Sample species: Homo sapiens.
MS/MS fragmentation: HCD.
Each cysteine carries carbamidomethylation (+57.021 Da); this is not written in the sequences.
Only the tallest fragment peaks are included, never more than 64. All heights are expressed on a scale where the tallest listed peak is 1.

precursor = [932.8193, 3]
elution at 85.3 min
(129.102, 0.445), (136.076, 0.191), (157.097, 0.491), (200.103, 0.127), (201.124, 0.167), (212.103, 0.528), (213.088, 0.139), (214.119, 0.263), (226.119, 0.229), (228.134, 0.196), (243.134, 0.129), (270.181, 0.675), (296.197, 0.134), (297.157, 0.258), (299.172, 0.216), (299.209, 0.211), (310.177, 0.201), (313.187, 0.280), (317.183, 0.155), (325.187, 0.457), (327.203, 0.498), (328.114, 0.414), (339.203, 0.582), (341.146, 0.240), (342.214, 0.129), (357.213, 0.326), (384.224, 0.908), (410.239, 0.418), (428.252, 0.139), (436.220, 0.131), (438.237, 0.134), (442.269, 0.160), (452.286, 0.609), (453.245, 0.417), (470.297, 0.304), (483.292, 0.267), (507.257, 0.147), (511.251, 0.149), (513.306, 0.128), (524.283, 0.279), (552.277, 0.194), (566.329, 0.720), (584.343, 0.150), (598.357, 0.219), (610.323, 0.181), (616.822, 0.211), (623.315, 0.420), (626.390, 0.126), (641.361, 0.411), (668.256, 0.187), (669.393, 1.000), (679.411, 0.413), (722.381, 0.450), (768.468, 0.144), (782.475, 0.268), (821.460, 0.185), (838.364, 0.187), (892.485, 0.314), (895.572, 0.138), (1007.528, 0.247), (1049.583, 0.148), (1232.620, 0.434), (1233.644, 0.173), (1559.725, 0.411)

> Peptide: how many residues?
The peptide has 26 residues.

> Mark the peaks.
| m/z | ion |
|---|---|
| 129.102 | a1 |
| 136.076 | immonium Y |
| 157.097 | b1 |
| 200.103 | internal QA |
| 201.124 | internal LS |
| 213.088 | internal PD |
| 214.119 | internal AAA |
| 226.119 | internal PQ |
| 270.181 | b2 |
| 310.177 | y2 |
| 313.187 | internal LQA |
| 327.203 | internal LAAA |
| 328.114 | internal PDD |
| 339.203 | b3-H2O |
| 341.146 | internal DPQ |
| 357.213 | b3 |
| 384.224 | internal VVAN |
| 438.237 | y3 |
| 442.269 | internal LSLQ |
| 452.286 | b4-H2O |
| 470.297 | b4 |
| 511.251 | internal PQDAV |
| 552.277 | y4 |
| 598.357 | b5 |
| 610.323 | internal PQDAVV |
| 616.822 | y11²⁺ |
| 623.315 | y5 |
| 668.256 | internal PDDPQD |
| 669.393 | b6 |
| 722.381 | y6 |
| 782.475 | b7 |
| 821.460 | y7 |
| 892.485 | y8 |
| 895.572 | b8 |
| 1007.528 | y9 |
| 1232.620 | y11 |
| 1559.725 | y14 |

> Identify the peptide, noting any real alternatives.
(carb)-LLSLQALLAAAEPDDPQDAVVANQYK 0.99

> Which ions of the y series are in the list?
y2, y3, y4, y5, y6, y7, y8, y9, y11 and y14.

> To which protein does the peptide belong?
Ubiquitin-conjugating enzyme E2 K (UBE2K, P61086), residues 110 to 135.

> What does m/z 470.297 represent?
The identity of the m/z 470.297 peak is b4: the first 4 residues (LLSL), charge 1+.

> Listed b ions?
b1, b2, b3, b4, b5, b6, b7 and b8.